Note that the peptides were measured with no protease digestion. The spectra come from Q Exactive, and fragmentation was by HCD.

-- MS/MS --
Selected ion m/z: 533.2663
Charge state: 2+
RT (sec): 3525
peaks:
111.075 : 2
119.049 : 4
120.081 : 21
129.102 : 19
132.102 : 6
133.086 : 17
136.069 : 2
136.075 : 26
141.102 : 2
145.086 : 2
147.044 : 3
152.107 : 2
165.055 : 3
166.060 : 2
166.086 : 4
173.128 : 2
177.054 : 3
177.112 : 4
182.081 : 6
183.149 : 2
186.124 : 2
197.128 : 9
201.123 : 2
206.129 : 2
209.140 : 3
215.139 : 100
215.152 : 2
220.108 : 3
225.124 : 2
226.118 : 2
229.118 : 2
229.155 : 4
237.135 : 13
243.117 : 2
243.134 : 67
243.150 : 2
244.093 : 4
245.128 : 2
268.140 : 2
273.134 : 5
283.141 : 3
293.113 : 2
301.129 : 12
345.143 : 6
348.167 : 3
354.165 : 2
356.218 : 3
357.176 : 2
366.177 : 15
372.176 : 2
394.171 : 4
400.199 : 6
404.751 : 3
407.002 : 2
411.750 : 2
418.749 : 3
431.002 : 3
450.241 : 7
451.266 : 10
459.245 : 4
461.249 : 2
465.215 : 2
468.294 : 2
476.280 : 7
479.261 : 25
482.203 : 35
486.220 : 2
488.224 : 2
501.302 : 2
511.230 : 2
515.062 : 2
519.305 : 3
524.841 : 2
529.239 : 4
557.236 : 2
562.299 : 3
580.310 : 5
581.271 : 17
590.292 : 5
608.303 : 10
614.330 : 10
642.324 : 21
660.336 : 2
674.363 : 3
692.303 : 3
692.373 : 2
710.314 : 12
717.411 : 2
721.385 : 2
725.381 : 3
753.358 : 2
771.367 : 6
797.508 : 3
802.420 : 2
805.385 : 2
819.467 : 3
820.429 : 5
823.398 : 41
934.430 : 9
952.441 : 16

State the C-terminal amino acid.
Y = tyrosine.

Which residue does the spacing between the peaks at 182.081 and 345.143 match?
The residue matching the gap of 163.062 is tyrosine (Y), residue mass 163.063.

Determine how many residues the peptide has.
Length: 8 residues.

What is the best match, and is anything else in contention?
LELEVHYY (confidence 99%)

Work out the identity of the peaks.
ion	m/z
y1	182.081
y2	345.143
y3	482.203
y4	581.271
y5	710.314
y6	823.398
y7	952.441
b2	243.134
b3	356.218
b6	721.385
y5-18	692.303
y6-18	805.385
y7-18	934.430
b2-18	225.124
a2	215.139
internal EV-28	201.123
internal VH-28	209.140
internal EV	229.118
internal VH	237.135
internal HY-28	273.134
internal HY	301.129
internal EVH-18	348.167
internal ELE-18	354.165
internal EVH	366.177
internal ELE	372.176
internal VHY	400.199
internal LEVH	479.261
internal EVHY	529.239
imm. Y	136.075